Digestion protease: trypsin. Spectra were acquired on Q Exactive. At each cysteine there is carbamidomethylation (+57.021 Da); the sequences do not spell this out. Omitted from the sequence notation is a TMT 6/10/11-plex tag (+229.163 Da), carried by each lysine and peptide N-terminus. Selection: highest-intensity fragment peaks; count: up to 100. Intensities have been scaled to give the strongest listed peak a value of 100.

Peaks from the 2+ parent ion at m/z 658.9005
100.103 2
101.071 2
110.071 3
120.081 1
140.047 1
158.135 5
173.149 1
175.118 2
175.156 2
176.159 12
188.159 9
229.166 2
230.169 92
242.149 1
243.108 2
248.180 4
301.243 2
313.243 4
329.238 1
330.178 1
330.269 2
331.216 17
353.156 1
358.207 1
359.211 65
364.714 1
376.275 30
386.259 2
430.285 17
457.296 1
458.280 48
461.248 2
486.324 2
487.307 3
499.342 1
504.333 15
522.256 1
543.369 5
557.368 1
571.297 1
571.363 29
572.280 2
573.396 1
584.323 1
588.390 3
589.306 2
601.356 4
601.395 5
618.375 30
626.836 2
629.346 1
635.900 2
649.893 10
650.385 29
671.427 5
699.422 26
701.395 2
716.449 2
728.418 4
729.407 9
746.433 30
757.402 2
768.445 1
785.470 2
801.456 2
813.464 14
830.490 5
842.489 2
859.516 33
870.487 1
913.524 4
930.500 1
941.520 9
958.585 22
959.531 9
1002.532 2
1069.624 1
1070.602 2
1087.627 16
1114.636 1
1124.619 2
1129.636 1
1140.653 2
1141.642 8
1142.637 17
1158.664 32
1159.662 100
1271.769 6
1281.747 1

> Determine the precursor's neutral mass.
Subtract 1.00728 from the m/z and multiply the result by 2: 1315.786 Da.

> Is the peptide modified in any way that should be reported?
The answer is no.

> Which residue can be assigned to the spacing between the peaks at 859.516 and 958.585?
Difference 99.069, in line with valine (V) (residue mass 99.068).

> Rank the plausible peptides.
- EVLQNQK (99%)

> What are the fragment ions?
230.169	intact tag
359.211	b1
458.280	b2
859.516	y5
618.375	y3
376.275	y1
746.433	y4
650.385	prec-NH3²⁺
571.363	b3
699.422	b4
958.585	y6
331.216	a1
430.285	a2
504.333	y2
813.464	b5
649.893	prec-H2O²⁺
941.520	b6
729.407	y4-NH3
671.427	a4
543.369	a3
913.524	a6
728.418	y4-H2O
487.307	y2-NH3
785.470	a5
101.071	imm Q
243.108	QN internal
486.324	y2-H2O
842.489	y5-NH3
242.149	LQ internal

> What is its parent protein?
Uncharacterized protein (NEMVEDRAFT_v1g135950, A7SWX7), residues 343 to 349; the same sequence is also encoded elsewhere (other genes: 1).

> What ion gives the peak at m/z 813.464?
m/z 813.464 corresponds to b5, i.e. the first 5 residues (EVLQN), charge 1+.